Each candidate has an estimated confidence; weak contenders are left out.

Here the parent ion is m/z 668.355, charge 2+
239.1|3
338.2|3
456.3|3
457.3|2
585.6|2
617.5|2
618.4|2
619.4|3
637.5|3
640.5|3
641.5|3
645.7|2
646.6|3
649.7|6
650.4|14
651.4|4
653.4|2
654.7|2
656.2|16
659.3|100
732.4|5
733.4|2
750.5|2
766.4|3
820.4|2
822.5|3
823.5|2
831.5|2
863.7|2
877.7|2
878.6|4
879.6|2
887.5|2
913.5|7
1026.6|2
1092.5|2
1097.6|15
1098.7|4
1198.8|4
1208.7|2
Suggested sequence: HTAIFFGLSGTGK
Confidence in the match: 99%
Monoisotopic mass: 1334.6983 Da; Matched intensity: 58%; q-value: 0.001; Organism: Butyrivibrio fibrisolvens; Neutral mass: 1334.695 Da
Identified fragments:
ion	m/z
b2	239.1
y7	619.4
p-H2O++	659.3
y8	766.4
b8	887.5
y9	913.5
y10	1026.6
y11	1097.6
y11 isotope	1098.7
y12	1198.8

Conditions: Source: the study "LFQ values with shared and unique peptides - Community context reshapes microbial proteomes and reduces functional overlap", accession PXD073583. Enzymatic digestion was performed using trypsin. The experiment used CID for fragmentation. Low-resolution MS/MS; allow 0.5 m/z on fragment masses.